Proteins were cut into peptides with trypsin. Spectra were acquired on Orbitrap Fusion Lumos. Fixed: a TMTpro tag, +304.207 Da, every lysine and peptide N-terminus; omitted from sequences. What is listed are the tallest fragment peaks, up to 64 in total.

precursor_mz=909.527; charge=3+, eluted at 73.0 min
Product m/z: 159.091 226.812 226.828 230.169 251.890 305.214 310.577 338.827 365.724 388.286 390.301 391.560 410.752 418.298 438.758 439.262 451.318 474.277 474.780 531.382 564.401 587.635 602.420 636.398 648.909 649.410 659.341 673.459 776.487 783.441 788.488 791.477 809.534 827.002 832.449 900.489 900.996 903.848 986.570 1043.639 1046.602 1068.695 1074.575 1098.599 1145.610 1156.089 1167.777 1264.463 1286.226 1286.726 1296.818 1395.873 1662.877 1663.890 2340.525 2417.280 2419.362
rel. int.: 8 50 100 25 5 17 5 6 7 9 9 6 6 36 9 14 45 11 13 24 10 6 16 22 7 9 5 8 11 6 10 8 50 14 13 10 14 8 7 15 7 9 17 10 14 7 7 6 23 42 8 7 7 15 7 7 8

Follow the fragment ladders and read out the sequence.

In neutral form, the 3+ precursor at m/z 909.527 has a mass of 2725.559 Da.

y-ion ladder, read starting at the C-terminus, from H2O plus a proton (19.018):
y1 451.318: +432.300 = K(+304.21)
y3 636.398: +185.080 = a mass that would fit A + N, or G + Q
y4 1068.695: +432.297 = K(+304.21)
y5 1167.777: +99.082 = V
y6 1296.818: +129.041 = E
y7 1395.873: +99.055 = V
Gap between the last y ion and the whole peptide (MH+): 1330.69 = an unresolved gap

b ions in order from the N-terminus, measured from a proton (1.007):
b1 418.298: +417.291 = L/I with the terminal +304.21
b2 531.382: +113.084 = L/I
b3 602.420: +71.038 = A
b4 673.459: +71.039 = A
b5 788.488: +115.029 = D
b ion 1074.575: +286.087 = an unresolved gap
b ion 1145.610: +71.035 = A

b 1145.610 plus y 1395.873 differs from the neutral mass plus two protons by 186.09 = W

Result: LLAAD[286.087]AWVEVK[185.080]K, incomplete where a mass is shown. L is written for L/I.

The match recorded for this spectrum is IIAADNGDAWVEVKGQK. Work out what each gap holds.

The gap of 286.087 is NGD, calculated 286.091.
The gap of 185.080 is GQ, calculated 185.080.
Its calculated mass is 2725.558 Da, and the precursor gives 2725.559.

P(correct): 0.99
Assigned peaks:
159.091  imm(W)
305.214  whole tag
390.301  a1
418.298  b1
451.318  y1
531.382  b2
602.420  b3
636.398  y3
648.909  y6^2+
649.410  y6^2+ 13C
673.459  b4
788.488  b5
791.477  y8^2+
827.002  y9^2+
903.848  p-NH3^3+
1068.695  y4
1074.575  b8
1098.599  y15^2+
1145.610  b9
1167.777  y5
1296.818  y6
1395.873  y7